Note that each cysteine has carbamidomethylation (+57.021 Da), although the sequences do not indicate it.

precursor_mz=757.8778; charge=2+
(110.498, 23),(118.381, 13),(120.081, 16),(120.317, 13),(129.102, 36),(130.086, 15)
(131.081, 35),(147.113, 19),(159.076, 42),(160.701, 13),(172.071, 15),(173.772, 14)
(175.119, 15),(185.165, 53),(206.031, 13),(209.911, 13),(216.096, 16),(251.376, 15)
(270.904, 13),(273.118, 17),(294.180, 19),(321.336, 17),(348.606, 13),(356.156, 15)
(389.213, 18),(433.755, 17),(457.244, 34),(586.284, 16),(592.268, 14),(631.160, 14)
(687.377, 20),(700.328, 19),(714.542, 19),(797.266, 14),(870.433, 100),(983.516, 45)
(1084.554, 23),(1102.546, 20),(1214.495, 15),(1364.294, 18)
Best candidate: SATGNTILGNEYFK
Probability: 0.98
Modified residues: none
Monoisotopic mass: 1513.7413 Da
Precursor error: -0.1 ppm
Intensity explained: 53%
Bond coverage: 9 of 13
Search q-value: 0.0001
Protein: AIG1-type G domain-containing protein (A0A671X3N9)
Order not fixed by the main ion series: S1-A2, T3-N5, L8-G9
Fragment assignments:
147.11  y1
294.18  y2
457.24  y3
586.28  y4
700.33  y5
870.43  y7
983.52  y8
1084.55  y9
159.08  b2
129.10  y1-H2O
130.09  y1-NH3
131.08  a2
172.07  internal GN
216.10  internal NT
273.12  internal TGN
120.08  immonium F

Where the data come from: Organism of origin: Sparus aurata. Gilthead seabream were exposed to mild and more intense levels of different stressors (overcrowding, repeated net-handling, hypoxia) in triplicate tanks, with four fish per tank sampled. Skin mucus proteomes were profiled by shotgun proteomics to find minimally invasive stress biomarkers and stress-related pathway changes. The proteins had been digested by trypsin. Acquired on Q Exactive.